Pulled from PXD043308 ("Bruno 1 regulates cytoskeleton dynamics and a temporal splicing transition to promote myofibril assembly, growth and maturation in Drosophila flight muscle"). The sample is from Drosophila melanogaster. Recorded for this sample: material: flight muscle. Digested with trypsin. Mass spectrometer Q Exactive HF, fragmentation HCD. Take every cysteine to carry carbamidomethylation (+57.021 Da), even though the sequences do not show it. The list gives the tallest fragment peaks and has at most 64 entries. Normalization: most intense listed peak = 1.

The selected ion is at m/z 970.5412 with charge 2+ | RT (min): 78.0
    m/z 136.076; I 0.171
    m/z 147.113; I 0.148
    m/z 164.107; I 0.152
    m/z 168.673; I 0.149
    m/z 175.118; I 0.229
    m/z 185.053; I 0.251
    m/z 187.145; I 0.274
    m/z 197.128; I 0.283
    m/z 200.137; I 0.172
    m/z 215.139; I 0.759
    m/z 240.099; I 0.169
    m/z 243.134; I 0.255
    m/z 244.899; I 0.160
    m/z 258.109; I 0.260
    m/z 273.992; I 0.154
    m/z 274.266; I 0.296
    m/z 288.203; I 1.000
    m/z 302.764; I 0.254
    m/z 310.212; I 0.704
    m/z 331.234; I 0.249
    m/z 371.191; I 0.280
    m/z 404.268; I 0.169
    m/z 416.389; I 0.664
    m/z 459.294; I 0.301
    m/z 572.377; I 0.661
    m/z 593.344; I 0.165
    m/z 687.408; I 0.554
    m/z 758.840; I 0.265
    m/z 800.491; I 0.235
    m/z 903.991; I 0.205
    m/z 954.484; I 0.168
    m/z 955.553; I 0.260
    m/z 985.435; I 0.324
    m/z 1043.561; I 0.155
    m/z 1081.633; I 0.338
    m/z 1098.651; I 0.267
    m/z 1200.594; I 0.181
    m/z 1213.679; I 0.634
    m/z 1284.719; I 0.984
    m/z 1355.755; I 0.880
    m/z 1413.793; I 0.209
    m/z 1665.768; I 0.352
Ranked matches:
#1 ITLEQAADQGLIDLQLAK [99%]
Formula: C85H146N22O29
Error: +2.7 ppm
Share of listed intensity explained: 57%
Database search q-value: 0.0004
Protein match: Short stop, isoform H (shot, A1Z9J3)
Residues: 1535-1552
Measured neutral mass: 1939.068 Da
Residues the ladder does not order: I1-T2, L3-Q5, Q9-L11, L16-A17
Fragment annotation: 1284.719 y12 | 1355.755 y13 | 215.139 b2 | 310.212 b3-H2O | 572.377 y5 | 1213.679 y11 | 687.408 y6 | 1081.633 y10-NH3 | 459.294 y4 | 197.128 b2-H2O | 371.191 internal LEQ | 187.145 a2 | 1098.651 y10 | 258.109 internal EQ | 243.134 internal LE | 331.234 y3 | 800.491 y7 | 240.099 internal EQ-H2O | 147.113 y1